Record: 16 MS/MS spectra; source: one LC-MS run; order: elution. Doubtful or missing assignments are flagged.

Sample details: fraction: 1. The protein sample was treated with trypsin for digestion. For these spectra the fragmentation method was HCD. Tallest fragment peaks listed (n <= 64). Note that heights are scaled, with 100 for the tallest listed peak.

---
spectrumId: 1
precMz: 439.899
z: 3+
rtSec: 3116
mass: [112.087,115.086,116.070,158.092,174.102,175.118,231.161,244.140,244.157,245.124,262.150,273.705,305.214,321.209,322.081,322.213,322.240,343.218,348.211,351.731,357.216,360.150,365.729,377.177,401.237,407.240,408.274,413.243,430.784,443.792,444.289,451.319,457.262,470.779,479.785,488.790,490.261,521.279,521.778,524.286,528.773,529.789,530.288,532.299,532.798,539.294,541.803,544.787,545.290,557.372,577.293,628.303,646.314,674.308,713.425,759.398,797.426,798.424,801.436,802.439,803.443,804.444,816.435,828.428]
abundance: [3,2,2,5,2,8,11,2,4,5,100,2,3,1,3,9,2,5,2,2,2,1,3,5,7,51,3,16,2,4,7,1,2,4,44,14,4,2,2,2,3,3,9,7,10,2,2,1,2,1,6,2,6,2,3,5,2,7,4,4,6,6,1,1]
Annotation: 175.12 y1; 262.15 y2; 377.18 y3; 490.26 y4; 577.29 y5; 231.16 b1^2+; 828.43 b4; 528.77 b6^2+; 158.09 y1-NH3; 244.14 y2-H2O; 245.12 y2-NH3; 360.15 y3-NH3; 646.31 y6-H3PO4; 759.40 y7-H3PO4; 557.37 b2-NH3; 322.21 b3-H3PO4^2+; 365.73 b4-H3PO4^2+; 479.79 b6-H3PO4^2+; 407.24 prec-H3PO4^3+; 112.09 imm. R-NH3; 305.21 intact tag
Proposed peptide: [+304.2071]-RIS[+79.9663]SLDSR - 98%
Matched intensity: 63% | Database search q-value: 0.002 | Measured neutral mass: 1316.675 Da | Residues the ladder does not order: I2-S3

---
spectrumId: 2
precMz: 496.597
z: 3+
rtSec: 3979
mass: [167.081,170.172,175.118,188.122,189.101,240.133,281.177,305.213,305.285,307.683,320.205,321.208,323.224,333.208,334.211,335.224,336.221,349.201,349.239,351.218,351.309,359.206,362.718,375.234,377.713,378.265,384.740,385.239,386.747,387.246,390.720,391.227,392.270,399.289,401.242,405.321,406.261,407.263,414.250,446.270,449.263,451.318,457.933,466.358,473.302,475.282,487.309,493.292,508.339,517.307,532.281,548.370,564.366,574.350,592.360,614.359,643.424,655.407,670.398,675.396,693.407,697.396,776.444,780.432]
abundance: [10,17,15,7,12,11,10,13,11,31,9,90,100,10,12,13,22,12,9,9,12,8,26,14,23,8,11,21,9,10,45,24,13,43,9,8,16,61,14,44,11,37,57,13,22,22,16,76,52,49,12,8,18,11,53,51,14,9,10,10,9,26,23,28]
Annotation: 175.12 y1; 375.23 y3; 188.12 y3^2+; 446.27 y4; 517.31 y5; 614.36 y6; 307.68 y6^2+; 406.26 b1; 493.29 b2; 592.36 b3; 693.41 b4; 697.40 y7-H3PO4; 349.20 y7-H3PO4^2+; 449.26 y9-H3PO4^2+; 475.28 b2-H2O; 574.35 b3-H2O; 675.40 b4-H2O; 776.44 b5-H3PO4; 378.27 a1; 564.37 a3; 240.13 internal PAA; 305.21 intact tag
Proposed peptide: [+304.2071]-TSVTT[+79.9663]PAALSR - 99%
Matched intensity: 36% | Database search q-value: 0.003 | Measured neutral mass: 1486.769 Da | Residues the ladder does not order: L9-S10

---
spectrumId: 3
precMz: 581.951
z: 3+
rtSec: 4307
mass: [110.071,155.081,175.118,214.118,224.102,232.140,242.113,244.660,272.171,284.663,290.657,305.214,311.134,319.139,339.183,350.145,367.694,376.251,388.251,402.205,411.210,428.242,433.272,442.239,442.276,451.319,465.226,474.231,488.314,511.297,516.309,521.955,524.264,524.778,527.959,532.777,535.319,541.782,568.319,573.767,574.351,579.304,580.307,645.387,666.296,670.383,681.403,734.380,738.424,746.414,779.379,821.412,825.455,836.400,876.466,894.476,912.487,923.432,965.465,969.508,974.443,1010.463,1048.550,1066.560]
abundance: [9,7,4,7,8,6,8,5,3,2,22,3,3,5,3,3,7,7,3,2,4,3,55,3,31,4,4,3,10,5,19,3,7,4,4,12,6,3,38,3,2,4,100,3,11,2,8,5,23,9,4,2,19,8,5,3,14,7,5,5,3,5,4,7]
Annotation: 175.12 y1; 232.14 y2; 442.28 y4; 666.30 y6; 779.38 y7; 836.40 y8; 923.43 y9; 1010.46 y10; 376.25 b1; 433.27 b2; 580.31 b3; 734.38 b5; 821.41 b6; 965.47 b8; 511.30 y5-H3PO4; 568.32 y6-H3PO4; 284.66 y6-H3PO4^2+; 681.40 y7-H3PO4; 738.42 y8-H3PO4; 825.46 y9-H3PO4; 912.49 y10-H3PO4; 969.51 y11-H3PO4; 1066.56 y12-H3PO4; 573.77 y12-H2O^2+; 516.31 b3-CH4SO; 670.38 b5-CH4SO; 155.08 internal PG; 224.10 internal PGS-H2O; 242.11 internal PGS; 305.21 intact tag
Proposed peptide: [+304.2071]-AGM[+15.9949]PGSSGLGS[+79.9663]PLGR - 99%
Matched intensity: 71% | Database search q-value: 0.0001 | Measured neutral mass: 1742.831 Da | Residues the ladder does not order: P4-G5, G10-S11, P12-L13

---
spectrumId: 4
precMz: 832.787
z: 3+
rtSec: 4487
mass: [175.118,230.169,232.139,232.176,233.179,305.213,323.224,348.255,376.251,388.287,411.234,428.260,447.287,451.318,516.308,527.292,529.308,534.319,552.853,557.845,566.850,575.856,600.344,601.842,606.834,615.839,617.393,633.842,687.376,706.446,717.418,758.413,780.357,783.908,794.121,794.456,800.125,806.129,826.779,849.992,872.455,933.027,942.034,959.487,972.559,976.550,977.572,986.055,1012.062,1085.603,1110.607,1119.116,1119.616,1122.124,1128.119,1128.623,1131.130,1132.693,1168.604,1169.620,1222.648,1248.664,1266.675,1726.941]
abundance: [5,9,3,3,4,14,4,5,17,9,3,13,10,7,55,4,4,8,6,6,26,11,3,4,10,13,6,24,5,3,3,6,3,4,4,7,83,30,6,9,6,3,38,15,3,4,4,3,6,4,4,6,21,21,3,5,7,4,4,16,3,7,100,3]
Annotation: 175.12 y1; 232.14 y2; 428.26 y4; 529.31 y5; 600.34 y6; 687.38 y7; 758.41 y8; 872.46 y9; 959.49 y10; 1169.62 y12; 1266.68 y13; 633.84 y13^2+; 849.99 y14^2+; 942.03 y16^2+; 376.25 b1; 447.29 b2; 615.84 b6^2+; 411.23 y4-NH3; 1248.66 y13-H2O; 933.03 y16-H2O^2+; 976.55 y17-H3PO4^2+; 1012.06 y18-H3PO4^2+; 516.31 b3-H3PO4; 780.36 b5-H2O; 1132.69 b6-H3PO4; 566.85 b6-H3PO4^2+; 606.83 b6-H2O^2+; 986.06 b15-H3PO4^2+; 348.26 a1; 800.13 prec-H3PO4^3+; 826.78 prec-H2O^3+; 617.39 internal PSK[+304.2071]; 305.21 intact tag
Proposed peptide: [+304.2071]-AAS[+79.9663]PSK[+304.2071]PPISNASATPVGR - 90%; [+304.2071]-AASPS[+79.9663]K[+304.2071]PPISNASATPVGR - 10%
Positional isomers that this scan does not fully resolve.
Matched intensity: 71% | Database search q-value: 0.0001 | Measured neutral mass: 2495.339 Da | Residues the ladder does not order: P4-S5, P8-I9, P16-V17

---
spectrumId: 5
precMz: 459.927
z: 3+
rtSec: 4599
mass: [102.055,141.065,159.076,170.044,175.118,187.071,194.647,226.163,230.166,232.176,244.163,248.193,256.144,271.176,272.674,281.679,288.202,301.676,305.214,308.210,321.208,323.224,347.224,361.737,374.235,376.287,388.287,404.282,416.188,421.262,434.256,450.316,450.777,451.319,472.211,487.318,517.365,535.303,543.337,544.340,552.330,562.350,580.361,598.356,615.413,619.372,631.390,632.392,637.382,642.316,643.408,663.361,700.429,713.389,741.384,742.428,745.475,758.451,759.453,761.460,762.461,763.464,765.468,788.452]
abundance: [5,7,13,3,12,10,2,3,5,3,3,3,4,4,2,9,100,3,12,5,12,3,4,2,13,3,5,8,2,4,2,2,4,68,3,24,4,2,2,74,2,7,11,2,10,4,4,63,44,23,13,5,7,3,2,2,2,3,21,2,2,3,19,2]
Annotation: 451.32 y1; 226.16 y1^2+; 580.36 y2; 637.38 y3; 472.21 b1; 642.32 b3; 741.38 b4; 562.35 y2-H2O; 281.68 y2-H2O^2+; 619.37 y3-H2O; 487.32 b2-H3PO4; 544.34 b3-H3PO4; 643.41 b4-H3PO4; 700.43 b5-H3PO4; 713.39 a4; 159.08 internal GE-CO; 187.07 internal GE; 102.06 imm. E; 305.21 intact tag
Proposed peptide: [+304.2071]-S[+79.9663]LGVGEK[+304.2071] - 99%
Matched intensity: 47% | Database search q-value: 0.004 | Measured neutral mass: 1376.759 Da | Residues the ladder does not order: L2-G3

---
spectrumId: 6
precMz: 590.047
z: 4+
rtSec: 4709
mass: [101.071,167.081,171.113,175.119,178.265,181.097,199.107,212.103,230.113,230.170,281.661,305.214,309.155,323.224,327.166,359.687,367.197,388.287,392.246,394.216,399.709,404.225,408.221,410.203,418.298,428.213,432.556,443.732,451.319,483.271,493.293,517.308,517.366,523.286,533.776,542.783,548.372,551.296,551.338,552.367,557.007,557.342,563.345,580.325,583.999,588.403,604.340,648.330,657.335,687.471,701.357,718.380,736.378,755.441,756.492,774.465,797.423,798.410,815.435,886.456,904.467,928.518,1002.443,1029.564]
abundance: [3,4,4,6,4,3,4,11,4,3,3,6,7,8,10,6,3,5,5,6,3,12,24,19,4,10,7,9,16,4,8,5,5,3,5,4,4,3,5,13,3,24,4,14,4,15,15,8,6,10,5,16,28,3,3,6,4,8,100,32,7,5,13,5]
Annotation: 175.12 y1; 404.23 y3; 517.31 y4; 604.34 y5; 718.38 y6; 815.44 y7; 408.22 y7^2+; 928.52 y8; 1029.56 y9; 392.25 b1; 493.29 b2; 580.33 b3; 1002.44 b7; 701.36 y6-NH3; 797.42 y7-H2O; 798.41 y7-NH3; 399.71 y7-NH3^2+; 736.38 b5-H3PO4; 904.47 b7-H3PO4; 171.11 internal PT-CO; 181.10 internal PT-H2O; 199.11 internal PT; 212.10 internal PN; 230.11 internal TQ; 309.16 internal PTQ-H2O; 327.17 internal PTQ; 367.20 internal PAPT; 428.21 internal PTQT; 101.07 imm. Q; 305.21 intact tag
Proposed peptide: [+304.2071]-STSSS[+79.9663]PAPTQTLPNSITQR - 70%; [+304.2071]-STSS[+79.9663]SPAPTQTLPNSITQR - 20%
Positional isomers that this scan does not fully resolve.
Measured neutral mass: 2356.159 Da

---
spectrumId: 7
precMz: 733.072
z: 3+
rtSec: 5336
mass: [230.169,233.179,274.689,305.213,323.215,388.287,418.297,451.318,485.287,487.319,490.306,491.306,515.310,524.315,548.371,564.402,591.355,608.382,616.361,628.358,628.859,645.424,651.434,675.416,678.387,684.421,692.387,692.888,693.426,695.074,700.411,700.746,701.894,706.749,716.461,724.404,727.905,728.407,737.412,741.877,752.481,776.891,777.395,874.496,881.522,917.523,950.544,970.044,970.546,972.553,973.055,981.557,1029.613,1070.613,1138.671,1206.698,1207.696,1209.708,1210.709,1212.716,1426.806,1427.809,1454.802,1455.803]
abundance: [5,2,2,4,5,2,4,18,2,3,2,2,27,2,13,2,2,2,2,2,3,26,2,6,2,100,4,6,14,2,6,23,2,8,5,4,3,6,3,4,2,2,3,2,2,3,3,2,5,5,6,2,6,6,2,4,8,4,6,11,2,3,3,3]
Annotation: 451.32 y1; 548.37 y2; 274.69 y2^2+; 645.42 y3; 323.22 y3^2+; 716.46 y4; 1070.61 y7; 608.38 b2; 776.89 b10^2+; 591.36 b2-NH3; 1029.61 b6-H3PO4; 515.31 b6-H3PO4^2+; 628.36 b8-H3PO4^2+; 692.39 b9-H3PO4^2+; 1454.80 b10-H3PO4; 727.91 b10-H3PO4^2+; 700.41 prec-H3PO4^3+; 305.21 intact tag; 628.86 b8-H3PO4^2+ isotope; 692.89 b9-H3PO4^2+ isotope; 777.40 b10^2+ isotope; 1455.80 b10-H3PO4 isotope
Proposed peptide: [+304.2071]-FRPLQT[+79.9663]PEQAPPK[+304.2071] - 98%
Matched intensity: 35% | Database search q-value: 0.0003 | Measured neutral mass: 2196.194 Da | Residues the ladder does not order: F1-R2, P3-T6, P7-Q9

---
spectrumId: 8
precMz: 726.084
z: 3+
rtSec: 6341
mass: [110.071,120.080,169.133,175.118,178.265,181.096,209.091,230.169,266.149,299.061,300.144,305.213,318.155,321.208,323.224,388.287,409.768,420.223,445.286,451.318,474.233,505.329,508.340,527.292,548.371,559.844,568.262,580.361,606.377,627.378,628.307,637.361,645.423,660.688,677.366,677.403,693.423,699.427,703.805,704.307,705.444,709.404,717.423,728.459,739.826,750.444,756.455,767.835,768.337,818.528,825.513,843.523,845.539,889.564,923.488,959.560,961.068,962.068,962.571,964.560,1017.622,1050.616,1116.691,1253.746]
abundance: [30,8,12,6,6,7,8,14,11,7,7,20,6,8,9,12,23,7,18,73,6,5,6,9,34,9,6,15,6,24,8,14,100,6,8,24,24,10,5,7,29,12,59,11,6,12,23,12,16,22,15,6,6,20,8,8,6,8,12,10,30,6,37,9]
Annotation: 451.32 y1; 548.37 y2; 645.42 y3; 923.49 y5; 505.33 b2; 606.38 b3; 705.44 b4; 818.53 b5; 889.56 b6; 1017.62 b7; 1116.69 b8; 1253.75 b9; 627.38 b9^2+; 728.46 y4-H3PO4; 825.51 y5-H3PO4; 962.57 y6-H3PO4; 717.42 b11-H3PO4^2+; 693.42 prec-H3PO4^3+; 110.07 imm. H; 305.21 intact tag
Proposed peptide: [+304.2071]-TVTVLAQVHPT[+79.9663]PPK[+304.2071] - 99%
Matched intensity: 57% | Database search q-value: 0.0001 | Measured neutral mass: 2175.230 Da | Residues the ladder does not order: T1-V2, P10-T11

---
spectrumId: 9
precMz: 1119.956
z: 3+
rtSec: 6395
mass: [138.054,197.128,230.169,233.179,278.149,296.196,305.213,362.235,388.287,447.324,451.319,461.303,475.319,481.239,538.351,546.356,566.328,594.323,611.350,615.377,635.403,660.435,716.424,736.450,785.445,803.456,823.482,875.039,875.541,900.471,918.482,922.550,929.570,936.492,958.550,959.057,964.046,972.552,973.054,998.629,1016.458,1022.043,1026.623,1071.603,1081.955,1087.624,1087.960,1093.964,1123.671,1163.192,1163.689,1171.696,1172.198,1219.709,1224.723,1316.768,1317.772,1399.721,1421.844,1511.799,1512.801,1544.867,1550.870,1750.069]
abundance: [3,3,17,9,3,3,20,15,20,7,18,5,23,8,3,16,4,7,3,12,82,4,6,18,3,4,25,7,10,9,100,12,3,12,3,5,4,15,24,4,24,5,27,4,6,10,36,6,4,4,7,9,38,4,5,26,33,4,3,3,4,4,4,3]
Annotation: 451.32 y1; 538.35 y2; 635.40 y3; 736.45 y4; 823.48 y5; 922.55 y6; 1219.71 y9; 1316.77 y10; 875.04 y11^2+; 1171.70 y17^2+; 362.24 b1; 475.32 b2; 546.36 b3; 1016.46 b7; 1163.19 y17-NH3^2+; 615.38 b4-H3PO4; 716.42 b5-H3PO4; 803.46 b6-H3PO4; 918.48 b7-H3PO4; 1511.80 b13-H3PO4; 972.55 b14-H3PO4^2+; 1071.60 b16-H3PO4^2+; 447.32 a2; 197.13 internal PV; 296.20 internal PVV; 481.24 internal PPTAN; 594.32 internal PPTANI; 660.44 internal NIK[+304.2071]; 929.57 internal PTANIK[+304.2071]; 305.21 intact tag; 875.54 y11^2+ isotope; 973.05 b14-H3PO4^2+ isotope; 1163.69 y17-NH3^2+ isotope; 1317.77 y10 isotope; 1512.80 b13-H3PO4 isotope
Proposed peptide: [+304.2071]-GIAS[+79.9663]TSDPPTANIK[+304.2071]PTPVVSTPSK[+304.2071] - 65%; [+304.2071]-GIASTS[+79.9663]DPPTANIK[+304.2071]PTPVVSTPSK[+304.2071] - 20%; [+304.2071]-GIAST[+79.9663]SDPPTANIK[+304.2071]PTPVVSTPSK[+304.2071] - 10%
Positional isomers that this scan does not fully resolve.
Measured neutral mass: 3356.846 Da

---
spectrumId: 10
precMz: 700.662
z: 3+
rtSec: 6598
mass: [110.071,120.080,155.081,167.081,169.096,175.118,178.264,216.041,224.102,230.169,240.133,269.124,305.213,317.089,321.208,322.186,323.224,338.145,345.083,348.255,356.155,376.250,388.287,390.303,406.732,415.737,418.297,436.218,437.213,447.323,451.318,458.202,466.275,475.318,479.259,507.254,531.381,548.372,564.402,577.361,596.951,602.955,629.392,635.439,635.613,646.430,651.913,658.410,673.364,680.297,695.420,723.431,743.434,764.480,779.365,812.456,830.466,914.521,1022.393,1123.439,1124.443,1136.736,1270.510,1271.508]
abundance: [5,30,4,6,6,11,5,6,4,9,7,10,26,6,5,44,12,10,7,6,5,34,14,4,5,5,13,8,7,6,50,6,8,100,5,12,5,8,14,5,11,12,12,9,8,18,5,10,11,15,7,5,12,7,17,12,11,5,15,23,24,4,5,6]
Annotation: 175.12 y1; 322.19 y2; 437.21 y3; 680.30 y5; 779.37 y6; 1022.39 y7; 1123.44 y8; 1270.51 y9; 376.25 b1; 475.32 b2; 629.39 b4; 743.43 b5; 830.47 b6; 812.46 b6-H2O; 348.26 a1; 447.32 a2; 155.08 internal PG; 269.12 internal PGN; 317.09 internal TY[+79.9663]-CO; 345.08 internal TY[+79.9663]; 356.16 internal PGNS; 120.08 imm. F; 216.04 imm. Y(ph); 305.21 intact tag; 1124.44 y8 isotope; 1271.51 y9 isotope
Proposed peptide: [+304.2071]-AVPGNSFTY[+79.9663]VNEDFR - 99%
Matched intensity: 57% | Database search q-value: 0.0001 | Measured neutral mass: 2098.964 Da | Residues the ladder does not order: P3-G4, N11-E12

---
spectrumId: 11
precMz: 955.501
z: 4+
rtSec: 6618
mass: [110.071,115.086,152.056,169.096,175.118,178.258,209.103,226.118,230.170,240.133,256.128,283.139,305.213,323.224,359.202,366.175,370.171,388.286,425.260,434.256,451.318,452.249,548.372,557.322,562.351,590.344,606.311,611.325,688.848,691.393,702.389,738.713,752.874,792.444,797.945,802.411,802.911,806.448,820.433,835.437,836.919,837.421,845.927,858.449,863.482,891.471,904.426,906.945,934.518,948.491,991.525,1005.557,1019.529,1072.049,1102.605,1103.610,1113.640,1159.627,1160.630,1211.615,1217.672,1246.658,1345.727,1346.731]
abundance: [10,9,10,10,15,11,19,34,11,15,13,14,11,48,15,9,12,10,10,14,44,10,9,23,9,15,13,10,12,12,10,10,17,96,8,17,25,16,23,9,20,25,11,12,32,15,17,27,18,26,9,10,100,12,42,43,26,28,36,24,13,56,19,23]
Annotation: 175.12 y1; 425.26 y3; 792.44 y7; 863.48 y8; 934.52 y9; 1005.56 y10; 1102.61 y11; 1159.63 y12; 1246.66 y13; 1345.73 y14; 688.85 b10^2+; 752.87 b12^2+; 802.41 b13^2+; 845.93 b14^2+; 836.92 b14-H2O^2+; 226.12 internal GPA; 240.13 internal PAA; 256.13 internal PAS; 110.07 imm. H; 305.21 intact tag; 802.91 b13^2+ isotope; 837.42 b14-H2O^2+ isotope; 1103.61 y11 isotope; 1160.63 y12 isotope; 1346.73 y14 isotope
Proposed peptide: [+304.2071]-AHSS[+79.9663]PASLQLGAVSPGTLTASGVVSGPAAAPAAQHLR - 55%; [+304.2071]-AHS[+79.9663]SPASLQLGAVSPGTLTASGVVSGPAAAPAAQHLR - 30%
Positional isomers that this scan does not fully resolve.
Measured neutral mass: 3817.975 Da

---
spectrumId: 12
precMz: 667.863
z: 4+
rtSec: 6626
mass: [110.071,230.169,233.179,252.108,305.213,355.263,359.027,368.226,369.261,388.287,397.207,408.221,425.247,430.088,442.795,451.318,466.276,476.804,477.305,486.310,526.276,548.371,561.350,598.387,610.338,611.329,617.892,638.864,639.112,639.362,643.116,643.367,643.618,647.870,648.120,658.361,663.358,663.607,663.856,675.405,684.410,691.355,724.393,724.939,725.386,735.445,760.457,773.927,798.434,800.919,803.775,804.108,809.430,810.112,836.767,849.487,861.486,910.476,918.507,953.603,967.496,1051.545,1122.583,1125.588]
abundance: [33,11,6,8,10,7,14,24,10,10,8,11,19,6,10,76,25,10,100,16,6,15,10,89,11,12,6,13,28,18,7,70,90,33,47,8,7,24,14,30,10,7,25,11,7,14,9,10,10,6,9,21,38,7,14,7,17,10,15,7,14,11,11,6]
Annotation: 451.32 y1; 598.39 y2; 735.45 y3; 368.23 y3^2+; 849.49 y4; 425.25 y4^2+; 1051.55 y6; 526.28 y6^2+; 1122.58 y7; 611.33 y8^2+; 725.39 y10^2+; 809.43 y12^2+; 369.26 b1^2+; 442.80 b2^2+; 610.34 b5^2+; 724.39 b7^2+; 773.93 b8^2+; 910.48 b11^2+; 967.50 b12^2+; 800.92 y12-NH3^2+; 953.60 b3-H3PO4; 477.31 b3-H3PO4^2+; 561.35 b5-H3PO4^2+; 617.89 b6-H3PO4^2+; 658.36 b6-NH3^2+; 675.41 b7-H3PO4^2+; 724.94 b8-H3PO4^2+; 760.46 b9-H3PO4^2+; 861.49 b11-H3PO4^2+; 918.51 b12-H3PO4^2+; 643.37 prec-H3PO4^4+; 663.36 prec-H2O^4+; 663.61 prec-NH3^4+; 252.11 internal NH; 397.21 internal PALD; 110.07 imm. H; 305.21 intact tag; 643.62 prec-H3PO4^4+ isotope; 663.86 prec-NH3^4+ isotope
Proposed peptide: [+304.2071]-K[+304.2071]FS[+79.9663]PALDVASDNHFK[+304.2071] - 99%
Matched intensity: 71% | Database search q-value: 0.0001 | Measured neutral mass: 2667.423 Da | Residues the ladder does not order: P4-A5, L6-D7, S10-D11

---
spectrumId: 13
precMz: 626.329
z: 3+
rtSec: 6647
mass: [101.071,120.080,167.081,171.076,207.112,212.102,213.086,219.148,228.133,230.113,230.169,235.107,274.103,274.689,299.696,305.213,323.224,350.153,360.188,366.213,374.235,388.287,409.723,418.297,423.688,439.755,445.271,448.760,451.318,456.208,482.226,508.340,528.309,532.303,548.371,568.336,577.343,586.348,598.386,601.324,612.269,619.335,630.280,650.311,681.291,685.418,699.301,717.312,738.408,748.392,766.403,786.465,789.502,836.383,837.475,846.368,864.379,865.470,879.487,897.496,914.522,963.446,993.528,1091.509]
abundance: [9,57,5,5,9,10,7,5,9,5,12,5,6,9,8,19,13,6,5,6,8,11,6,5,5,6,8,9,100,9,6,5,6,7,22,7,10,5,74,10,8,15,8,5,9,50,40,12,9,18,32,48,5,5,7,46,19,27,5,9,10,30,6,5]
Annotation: 451.32 y1; 598.39 y2; 299.70 y2^2+; 685.42 y3; 786.47 y4; 914.52 y5; 630.28 b3; 717.31 b4; 864.38 b5; 963.45 b6; 1091.51 b7; 897.50 y5-NH3; 448.76 y5-H2O^2+; 445.27 b2-H3PO4; 532.30 b3-H3PO4; 612.27 b3-H2O; 619.34 b4-H3PO4; 699.30 b4-H2O; 766.40 b5-H3PO4; 846.37 b5-H2O; 865.47 b6-H3PO4; 993.53 b7-H3PO4; 836.38 a5; 207.11 internal SF-CO; 212.10 internal QT-H2O; 228.13 internal VQ; 230.11 internal QT; 235.11 internal SF; 101.07 imm. Q; 120.08 imm. F; 305.21 intact tag
Proposed peptide: [+304.2071]-S[+79.9663]ASSFVQTSFK[+304.2071] - 98%
Matched intensity: 73% | Measured neutral mass: 1875.965 Da | Residues the ladder does not order: S1-S3

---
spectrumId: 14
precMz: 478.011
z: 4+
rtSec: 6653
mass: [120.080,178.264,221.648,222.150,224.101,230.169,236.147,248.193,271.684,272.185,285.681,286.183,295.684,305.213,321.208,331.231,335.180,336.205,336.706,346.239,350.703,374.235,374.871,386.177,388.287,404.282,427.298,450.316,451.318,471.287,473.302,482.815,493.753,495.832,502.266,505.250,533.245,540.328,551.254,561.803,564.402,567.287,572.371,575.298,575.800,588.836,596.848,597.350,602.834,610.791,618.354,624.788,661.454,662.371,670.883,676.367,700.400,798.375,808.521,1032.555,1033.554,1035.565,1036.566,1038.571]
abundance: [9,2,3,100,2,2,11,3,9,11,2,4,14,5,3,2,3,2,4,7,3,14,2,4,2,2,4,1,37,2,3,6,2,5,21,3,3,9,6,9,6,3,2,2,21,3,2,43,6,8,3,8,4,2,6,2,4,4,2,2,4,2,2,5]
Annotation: 451.32 y1; 564.40 y2; 661.45 y3; 331.23 y3^2+; 808.52 y4; 482.82 y5^2+; 540.33 y6^2+; 597.35 y7^2+; 670.88 y8^2+; 551.25 b6^2+; 624.79 b7^2+; 588.84 y7-NH3^2+; 662.37 y8-NH3^2+; 471.29 b2-H3PO4; 618.35 b3-H3PO4; 502.27 b6-H3PO4^2+; 575.80 b7-H3PO4^2+; 386.18 internal NDR; 533.25 internal FNDR; 120.08 imm. F; 305.21 intact tag
Proposed peptide: [+304.2071]-S[+79.9663]PFNDRFPLK[+304.2071] - 99%
Matched intensity: 42% | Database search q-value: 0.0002 | Measured neutral mass: 1908.015 Da | Residues the ladder does not order: S1-P2

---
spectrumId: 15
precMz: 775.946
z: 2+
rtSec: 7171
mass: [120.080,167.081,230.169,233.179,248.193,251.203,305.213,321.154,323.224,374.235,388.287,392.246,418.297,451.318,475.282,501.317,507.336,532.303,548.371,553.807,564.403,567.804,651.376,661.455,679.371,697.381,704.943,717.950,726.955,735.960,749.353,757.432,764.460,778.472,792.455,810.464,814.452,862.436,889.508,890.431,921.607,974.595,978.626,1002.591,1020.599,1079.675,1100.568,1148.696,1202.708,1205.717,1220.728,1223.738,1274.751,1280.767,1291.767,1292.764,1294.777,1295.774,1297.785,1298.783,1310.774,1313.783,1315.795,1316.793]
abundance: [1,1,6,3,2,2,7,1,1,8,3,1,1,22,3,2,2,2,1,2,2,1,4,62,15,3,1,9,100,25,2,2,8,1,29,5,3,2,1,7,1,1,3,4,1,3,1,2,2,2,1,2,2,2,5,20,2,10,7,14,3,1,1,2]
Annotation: 451.32 y1; 564.40 y2; 661.46 y3; 921.61 y5; 978.63 y6; 1079.68 y7; 890.43 b5; 1100.57 b7; 475.28 b2-H3PO4; 532.30 b3-H3PO4; 679.37 b4-H3PO4; 792.46 b5-H3PO4; 889.51 b6-H3PO4; 1002.59 b7-H3PO4; 862.44 a5; 726.96 prec-H3PO4^2+; 120.08 imm. F; 305.21 intact tag
Proposed peptide: [+304.2071]-S[+79.9663]TGFIPIK[+304.2071] - 90%; [+304.2071]-ST[+79.9663]GFIPIK[+304.2071] - 10%
Positional isomers that this scan does not fully resolve.
Matched intensity: 60% | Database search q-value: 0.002 | Measured neutral mass: 1549.877 Da | Residues the ladder does not order: F4-I5

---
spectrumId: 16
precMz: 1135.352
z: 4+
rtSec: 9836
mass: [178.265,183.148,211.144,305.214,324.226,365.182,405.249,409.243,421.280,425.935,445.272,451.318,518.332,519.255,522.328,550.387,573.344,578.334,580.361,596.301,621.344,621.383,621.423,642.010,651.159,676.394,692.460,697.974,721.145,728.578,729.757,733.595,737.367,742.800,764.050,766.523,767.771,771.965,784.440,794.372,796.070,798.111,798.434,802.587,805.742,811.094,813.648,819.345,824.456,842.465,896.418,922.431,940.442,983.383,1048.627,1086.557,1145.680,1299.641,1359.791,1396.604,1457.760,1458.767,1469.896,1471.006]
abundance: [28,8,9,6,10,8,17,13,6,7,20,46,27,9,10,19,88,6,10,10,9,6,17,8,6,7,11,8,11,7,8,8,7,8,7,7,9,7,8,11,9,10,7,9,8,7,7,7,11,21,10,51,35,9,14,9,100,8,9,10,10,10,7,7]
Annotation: 451.32 y1; 550.39 y2; 621.42 y3; 692.46 y4; 1048.63 y8; 1145.68 y9; 573.34 y9^2+; 940.44 b6; 1457.76 b11; 445.27 b2-H3PO4; 794.37 b5-H2O; 842.47 b6-H3PO4; 922.43 b6-H2O; 1359.79 b11-H3PO4; 183.15 internal PL-CO; 211.14 internal PL; 324.23 internal PLL; 405.25 internal PPPL; 409.24 internal PTPL; 421.28 internal PPLL; 518.33 internal PPPLL; 522.33 internal PTPLL; 305.21 intact tag; 1458.77 b11 isotope
Proposed peptide: [+304.2071]-AS[+79.9663]PATQPPPLLPPST[+79.9663]PGPDATVVGSAPTPLLPPSATAAVK[+304.2071] isolated at M+1 - 20%; [+304.2071]-AS[+79.9663]PATQPPPLLPPSTPGPDATVVGSAPT[+79.9663]PLLPPSATAAVK[+304.2071] isolated at M+1 - 15%; [+304.2071]-AS[+79.9663]PATQPPPLLPPS[+79.9663]TPGPDATVVGSAPTPLLPPSATAAVK[+304.2071] isolated at M+1 - 10%; [+304.2071]-AS[+79.9663]PATQPPPLLPPSTPGPDATVVGS[+79.9663]APTPLLPPSATAAVK[+304.2071] isolated at M+1 - 10%
Positional isomers that this scan does not fully resolve.
Measured neutral mass: 4537.379 Da (M+1 peak)